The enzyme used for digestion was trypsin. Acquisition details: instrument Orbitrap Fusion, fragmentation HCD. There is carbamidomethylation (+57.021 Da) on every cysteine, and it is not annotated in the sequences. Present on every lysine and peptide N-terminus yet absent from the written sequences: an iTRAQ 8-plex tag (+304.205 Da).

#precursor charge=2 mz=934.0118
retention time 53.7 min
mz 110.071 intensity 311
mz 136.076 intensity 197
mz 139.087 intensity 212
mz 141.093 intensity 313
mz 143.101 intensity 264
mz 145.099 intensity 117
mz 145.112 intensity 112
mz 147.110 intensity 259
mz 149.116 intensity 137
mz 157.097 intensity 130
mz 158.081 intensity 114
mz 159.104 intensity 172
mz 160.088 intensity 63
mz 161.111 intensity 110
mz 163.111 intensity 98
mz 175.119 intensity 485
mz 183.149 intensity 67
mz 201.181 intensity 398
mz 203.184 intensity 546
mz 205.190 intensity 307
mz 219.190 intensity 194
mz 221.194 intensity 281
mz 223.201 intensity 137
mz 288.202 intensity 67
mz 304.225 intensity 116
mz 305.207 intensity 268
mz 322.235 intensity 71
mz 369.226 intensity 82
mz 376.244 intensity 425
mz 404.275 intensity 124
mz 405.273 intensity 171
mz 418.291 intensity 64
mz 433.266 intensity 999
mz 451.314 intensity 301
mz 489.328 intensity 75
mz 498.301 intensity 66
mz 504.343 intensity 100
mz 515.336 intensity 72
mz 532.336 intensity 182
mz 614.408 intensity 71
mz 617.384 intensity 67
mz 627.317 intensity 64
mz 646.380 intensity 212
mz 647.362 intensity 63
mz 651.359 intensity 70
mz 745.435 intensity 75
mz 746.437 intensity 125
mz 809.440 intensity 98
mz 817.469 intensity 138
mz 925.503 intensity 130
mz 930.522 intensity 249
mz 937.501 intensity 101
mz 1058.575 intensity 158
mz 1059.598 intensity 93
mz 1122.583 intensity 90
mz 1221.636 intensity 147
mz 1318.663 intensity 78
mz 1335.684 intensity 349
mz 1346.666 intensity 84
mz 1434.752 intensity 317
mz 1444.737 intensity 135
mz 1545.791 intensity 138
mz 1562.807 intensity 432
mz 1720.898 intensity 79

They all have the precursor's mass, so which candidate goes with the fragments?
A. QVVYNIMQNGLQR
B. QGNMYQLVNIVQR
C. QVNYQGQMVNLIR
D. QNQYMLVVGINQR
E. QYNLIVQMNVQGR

QVNYQGQMVNLIR, candidate C. Matching the b and y ions to the spectrum gives 5 for A, 4 for B, 16 for C, 3 for D and 3 for E.

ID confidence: near certain
Peaks accounted for: 136.076 -> Imm-Y; 175.119 -> y1; 288.202 -> y2; 405.273 -> a1; 433.266 -> b1; 498.301 -> y4-NH3; 504.343 -> a2; 515.336 -> y4; 532.336 -> b2; 614.408 -> y5; 646.380 -> b3; 745.435 -> y6; 809.440 -> b4; 925.503 -> precursor-NH3++; 930.522 -> y8; 937.501 -> b5; 1058.575 -> y9; 1122.583 -> b7; 1221.636 -> y10; 1318.663 -> y11-NH3; 1335.684 -> y11; 1434.752 -> y12; 1562.807 -> b11-NH3